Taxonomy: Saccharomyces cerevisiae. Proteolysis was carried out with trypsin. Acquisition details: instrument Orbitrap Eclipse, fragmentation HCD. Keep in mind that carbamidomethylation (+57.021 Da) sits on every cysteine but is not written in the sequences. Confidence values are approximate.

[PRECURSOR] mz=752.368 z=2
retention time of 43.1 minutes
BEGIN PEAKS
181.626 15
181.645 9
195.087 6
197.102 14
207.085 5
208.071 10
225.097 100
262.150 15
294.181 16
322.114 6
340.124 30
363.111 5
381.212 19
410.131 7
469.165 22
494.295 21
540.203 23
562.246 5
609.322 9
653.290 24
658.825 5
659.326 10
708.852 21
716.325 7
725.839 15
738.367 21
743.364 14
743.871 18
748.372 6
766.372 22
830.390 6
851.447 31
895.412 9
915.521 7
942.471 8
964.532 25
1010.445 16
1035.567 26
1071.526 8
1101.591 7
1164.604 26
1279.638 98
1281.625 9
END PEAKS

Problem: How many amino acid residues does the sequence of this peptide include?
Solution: It has 13 residues.

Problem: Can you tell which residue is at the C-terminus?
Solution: K, lysine.

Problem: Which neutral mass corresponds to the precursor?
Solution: The calculation (m/z − 1.00728) × 2 returns 1502.721 Da.

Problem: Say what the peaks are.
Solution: y(2) +FK = 294.181 | y(3) +S = 381.212 | y(4) +L = 494.295 | y(5) +D = 609.322 | y(6) +E = 738.367 | y(7) +I = 851.447 | y(8) +L = 964.532 | y(9) +A = 1035.567 | y(10) +E = 1164.604 | y(11) +D = 1279.638 | y(12)^2+ +H = 708.852 | b(2) +SH = 225.097 | b(3) +D = 340.124 | b(4) +E = 469.165 | b(5) +A = 540.203 | b(6) +L = 653.290 | b(7) +I = 766.372 | b(8) +E = 895.412 | b(9) +D = 1010.445 | b(2)-H2O = 207.085 | b(3)-H2O = 322.114 | a(2) = 197.102 | precursor-H2O^2+ = 743.364 | precursor-H2O^2+ iso1 = 743.871

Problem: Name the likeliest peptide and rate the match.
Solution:
* SHDEALIEDLSFK	very high, 99%

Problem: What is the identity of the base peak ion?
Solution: The peak at m/z 225.097 belongs to b(2), i.e. the first 2 residues (SH), charge 1+.